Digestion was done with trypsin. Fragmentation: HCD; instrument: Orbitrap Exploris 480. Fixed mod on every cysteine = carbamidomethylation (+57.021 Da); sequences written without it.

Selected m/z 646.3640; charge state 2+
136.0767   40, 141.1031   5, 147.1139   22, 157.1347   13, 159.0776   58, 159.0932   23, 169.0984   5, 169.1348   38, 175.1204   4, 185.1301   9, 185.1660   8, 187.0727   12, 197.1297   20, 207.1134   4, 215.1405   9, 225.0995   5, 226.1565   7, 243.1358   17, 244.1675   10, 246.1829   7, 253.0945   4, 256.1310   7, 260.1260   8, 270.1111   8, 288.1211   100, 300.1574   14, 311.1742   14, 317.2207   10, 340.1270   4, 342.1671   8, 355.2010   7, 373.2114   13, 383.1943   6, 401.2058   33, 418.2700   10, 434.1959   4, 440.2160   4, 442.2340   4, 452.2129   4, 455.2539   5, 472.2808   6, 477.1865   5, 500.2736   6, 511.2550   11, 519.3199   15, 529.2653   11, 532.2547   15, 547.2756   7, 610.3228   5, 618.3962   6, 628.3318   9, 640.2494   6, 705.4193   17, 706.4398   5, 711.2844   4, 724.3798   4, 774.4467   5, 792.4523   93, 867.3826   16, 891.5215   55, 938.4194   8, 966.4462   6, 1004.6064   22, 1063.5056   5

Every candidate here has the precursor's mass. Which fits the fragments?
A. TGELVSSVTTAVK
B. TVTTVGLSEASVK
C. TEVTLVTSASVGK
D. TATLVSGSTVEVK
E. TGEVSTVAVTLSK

A fits best. Counting the matched b and y ions gives 13 for A, 2 for B, 1 for C, 2 for D and 4 for E.

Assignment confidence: confident, 99%
Fragment ions:
y(1) 147.1139
y(2) 246.1829
y(3) 317.2207
y(4) 418.2700
y(5) 519.3199
y(7) 705.4193
y(8) 792.4523
y(9) 891.5215
y(10) 1004.6064
b(2) 159.0776
b(3) 288.1211
b(4) 401.2058
b(5) 500.2736
y(8)-18 774.4467
b(3)-18 270.1111
b(4)-18 383.1943
a(3) 260.1260
a(4) 373.2114
a(5) 472.2808
GE internal 187.0727
EL-28 internal 215.1405
EL internal 243.1358
GEL internal 300.1574